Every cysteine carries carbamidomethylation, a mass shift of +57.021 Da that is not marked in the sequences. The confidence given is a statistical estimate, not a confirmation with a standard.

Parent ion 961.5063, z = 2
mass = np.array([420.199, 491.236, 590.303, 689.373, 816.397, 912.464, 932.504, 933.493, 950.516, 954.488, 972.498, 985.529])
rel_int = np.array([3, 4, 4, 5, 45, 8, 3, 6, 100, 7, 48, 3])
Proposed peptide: AKPGPGQHQAPAQWRHR, tentative
Fragment ions: y7 = 950.516, b10 = 972.498, y7-17 = 933.493, b10-18 = 954.488, internal-PGQH = 420.199

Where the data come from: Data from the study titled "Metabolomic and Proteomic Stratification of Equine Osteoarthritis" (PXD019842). The origin of the sample is Equus caballus. Sample details: material: synovial fluid; extract: native (no depletion). The proteins underwent trypsin digestion. Spectrometer: Q Exactive.